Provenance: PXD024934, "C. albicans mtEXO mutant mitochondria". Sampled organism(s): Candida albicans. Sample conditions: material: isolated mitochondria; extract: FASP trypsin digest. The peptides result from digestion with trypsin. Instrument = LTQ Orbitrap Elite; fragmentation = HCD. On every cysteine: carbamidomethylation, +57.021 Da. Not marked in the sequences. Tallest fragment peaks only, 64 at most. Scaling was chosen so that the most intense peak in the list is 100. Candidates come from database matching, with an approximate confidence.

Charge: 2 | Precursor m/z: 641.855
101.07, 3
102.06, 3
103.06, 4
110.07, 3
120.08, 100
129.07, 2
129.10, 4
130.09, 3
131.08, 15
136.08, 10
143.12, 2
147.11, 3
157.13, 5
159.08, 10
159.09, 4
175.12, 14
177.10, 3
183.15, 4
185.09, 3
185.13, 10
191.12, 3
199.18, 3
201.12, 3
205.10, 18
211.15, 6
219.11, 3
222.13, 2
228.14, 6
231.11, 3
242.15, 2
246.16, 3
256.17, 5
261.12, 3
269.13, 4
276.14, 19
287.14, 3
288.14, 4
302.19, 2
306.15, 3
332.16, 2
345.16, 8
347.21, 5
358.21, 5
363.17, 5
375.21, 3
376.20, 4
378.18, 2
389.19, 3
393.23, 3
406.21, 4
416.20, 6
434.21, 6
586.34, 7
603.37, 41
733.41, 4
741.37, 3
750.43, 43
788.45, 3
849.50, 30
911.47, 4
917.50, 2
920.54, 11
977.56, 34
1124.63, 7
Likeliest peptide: SAFGAVFPLFAR
Assignment confidence: almost certain, 99%
Modifications: none
Molecular formula: C63H91N15O14
Monoisotopic mass: 1281.6870 Da
Bonds covered: 9 of 11
From protein: Major facilitator superfamily multidrug transporter FLU1 (FLU1, G1UB37)
Species: Candida albicans
Precursor neutral mass: 1281.695 Da
Identified fragments: 175.12 -> y1, 246.16 -> y2, 393.23 -> y3, 603.37 -> y5, 750.43 -> y6, 849.50 -> y7, 920.54 -> y8, 977.56 -> y9, 1124.63 -> y10, 159.08 -> b2, 306.15 -> b3, 363.17 -> b4, 434.21 -> b5, 376.20 -> y3-NH3, 586.34 -> y5-NH3, 733.41 -> y6-NH3, 288.14 -> b3-H2O, 345.16 -> b4-H2O, 416.20 -> b5-H2O, 131.08 -> a2, 406.21 -> a5, 101.07 -> internal GA-CO, 129.07 -> internal GA, 177.10 -> internal FG-CO, 183.15 -> internal PL-CO, 191.12 -> internal AF-CO, 205.10 -> internal FG, 211.15 -> internal PL, 219.11 -> internal AF, 228.14 -> internal GAV, 276.14 -> internal AFG, 358.21 -> internal FPL, 120.08 -> imm(F)